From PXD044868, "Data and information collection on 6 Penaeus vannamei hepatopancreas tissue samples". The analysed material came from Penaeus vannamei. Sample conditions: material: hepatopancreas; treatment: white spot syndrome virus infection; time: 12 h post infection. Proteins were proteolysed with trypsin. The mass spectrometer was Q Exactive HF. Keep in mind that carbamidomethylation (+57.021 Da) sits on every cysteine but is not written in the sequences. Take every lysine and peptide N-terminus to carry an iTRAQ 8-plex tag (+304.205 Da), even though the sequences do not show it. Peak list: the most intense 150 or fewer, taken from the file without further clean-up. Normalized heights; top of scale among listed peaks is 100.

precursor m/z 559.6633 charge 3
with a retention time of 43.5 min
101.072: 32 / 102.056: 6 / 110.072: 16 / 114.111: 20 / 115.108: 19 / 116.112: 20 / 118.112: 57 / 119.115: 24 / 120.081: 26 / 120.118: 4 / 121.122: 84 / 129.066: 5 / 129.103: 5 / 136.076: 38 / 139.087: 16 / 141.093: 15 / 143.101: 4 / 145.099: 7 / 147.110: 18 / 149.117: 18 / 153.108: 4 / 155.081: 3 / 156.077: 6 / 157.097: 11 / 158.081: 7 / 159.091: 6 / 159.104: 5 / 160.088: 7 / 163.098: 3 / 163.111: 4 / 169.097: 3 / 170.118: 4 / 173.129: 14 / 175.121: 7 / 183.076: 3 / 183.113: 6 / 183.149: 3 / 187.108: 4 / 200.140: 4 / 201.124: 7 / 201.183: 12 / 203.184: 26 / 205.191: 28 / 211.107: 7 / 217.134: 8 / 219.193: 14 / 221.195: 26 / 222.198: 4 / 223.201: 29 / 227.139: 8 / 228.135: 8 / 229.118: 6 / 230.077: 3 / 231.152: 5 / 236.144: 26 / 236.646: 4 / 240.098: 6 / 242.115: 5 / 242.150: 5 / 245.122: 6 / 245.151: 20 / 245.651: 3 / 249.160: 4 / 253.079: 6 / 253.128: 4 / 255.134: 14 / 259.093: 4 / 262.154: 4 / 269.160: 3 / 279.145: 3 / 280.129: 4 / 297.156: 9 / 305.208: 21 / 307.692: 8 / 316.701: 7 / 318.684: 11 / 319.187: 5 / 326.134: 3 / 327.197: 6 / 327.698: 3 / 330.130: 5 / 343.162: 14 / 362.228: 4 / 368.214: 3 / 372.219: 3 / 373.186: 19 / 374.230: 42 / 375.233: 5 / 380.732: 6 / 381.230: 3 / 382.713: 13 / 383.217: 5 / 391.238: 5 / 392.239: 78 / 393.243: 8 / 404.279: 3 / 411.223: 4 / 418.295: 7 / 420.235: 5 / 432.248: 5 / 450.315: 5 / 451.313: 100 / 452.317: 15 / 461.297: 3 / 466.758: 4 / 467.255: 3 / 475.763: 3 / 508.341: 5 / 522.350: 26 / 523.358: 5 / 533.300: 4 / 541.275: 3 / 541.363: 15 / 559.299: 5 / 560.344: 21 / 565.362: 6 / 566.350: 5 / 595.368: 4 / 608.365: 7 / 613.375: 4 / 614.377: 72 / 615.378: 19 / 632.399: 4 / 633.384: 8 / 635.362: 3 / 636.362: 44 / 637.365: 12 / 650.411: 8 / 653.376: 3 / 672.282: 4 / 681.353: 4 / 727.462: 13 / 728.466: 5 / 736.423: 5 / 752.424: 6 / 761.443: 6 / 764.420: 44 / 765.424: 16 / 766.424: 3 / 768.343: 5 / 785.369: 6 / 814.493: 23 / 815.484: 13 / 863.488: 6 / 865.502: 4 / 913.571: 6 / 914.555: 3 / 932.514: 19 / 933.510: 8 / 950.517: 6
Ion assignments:
mz,ion
451.31,y_1
614.38,y_2
307.69,y_2^2
727.46,y_3
814.49,y_4
392.24,b_1
636.36,b_3
764.42,b_4
863.49,b_5
950.52,b_6
932.51,b_6-H2O
461.30,a_2
608.37,a_3
736.42,a_4
373.19,internal-PFQ
101.07,immonium Q
136.08,immonium Y
114.11,tag reporter
115.11,tag reporter
116.11,tag reporter
118.11,tag reporter
119.12,tag reporter
120.12,tag reporter
121.12,tag reporter
393.24,b_1 iso1
452.32,y_1 iso1
615.38,y_2 iso1
637.37,b_3 iso1
728.47,y_3 iso1
765.42,b_4 iso1
766.42,b_4 iso2
933.51,b_6-H2O iso1
Candidates:
  SPFQVSLYK - near certain, 99%
Modified residues: only the fixed ones
Formula: C65[13C]14H125N17[15N]2O20
Calculated mass: 1675.9759 Da
Matched intensity: 47%
Bond coverage: 7 of 8
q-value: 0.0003